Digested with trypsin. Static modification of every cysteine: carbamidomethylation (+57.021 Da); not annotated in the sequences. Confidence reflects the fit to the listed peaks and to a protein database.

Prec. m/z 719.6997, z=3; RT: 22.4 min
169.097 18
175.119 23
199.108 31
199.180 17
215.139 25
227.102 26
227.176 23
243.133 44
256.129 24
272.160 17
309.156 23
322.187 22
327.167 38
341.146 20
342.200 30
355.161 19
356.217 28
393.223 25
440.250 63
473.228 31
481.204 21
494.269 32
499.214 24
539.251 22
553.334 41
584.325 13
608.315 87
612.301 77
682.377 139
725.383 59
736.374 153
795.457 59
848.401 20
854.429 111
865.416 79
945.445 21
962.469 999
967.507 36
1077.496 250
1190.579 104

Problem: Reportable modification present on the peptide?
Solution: Modifications to report: none.

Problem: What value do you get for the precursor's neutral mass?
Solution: First m/z − 1.00728, then × 3: 2156.077 Da.

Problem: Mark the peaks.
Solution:
y1 +R 175.119
y2 +F 322.187
y3 +A 393.223
y4 +T 494.269
y5 +N 608.315
y6 +Q 736.374
y7 +E 865.416
y8 +P 962.469
y9 +D 1077.496
y9(2+) 539.251
y10 +L 1190.579
b4 341.146
b6 +SA 499.214
b7 +L 612.301
b8 +L 725.383
b9 +E 854.429
b10 +I 967.507
y8-17 945.445
y8-17(2+) 473.228
b6-18 481.204
internal PA 169.097
internal PE-28 199.108
internal LL-28 199.180
internal LE-28 215.139
internal PE 227.102
internal LL 227.176
internal LE 243.133
internal PAS 256.129
internal SAL 272.160
internal PASA 327.167
internal ILD 342.200
internal PEQ 355.161
internal LLE 356.217
internal PASAL 440.250
internal PASALL 553.334

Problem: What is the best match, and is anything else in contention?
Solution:
- GDPASALLEILDPEQNTAFR (99%)

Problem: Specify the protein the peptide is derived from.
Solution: Lon protease (lon, P55995, Helicobacter pylori), residues 445 to 464.

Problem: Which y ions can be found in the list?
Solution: y1, y2, y3, y4, y5, y6, y7, y8, y9 and y10.

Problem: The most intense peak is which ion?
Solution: The peak at m/z 962.469 is y8: the last 8 residues (PEQNTAFR), charge 1+.

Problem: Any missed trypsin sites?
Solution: Count: 0.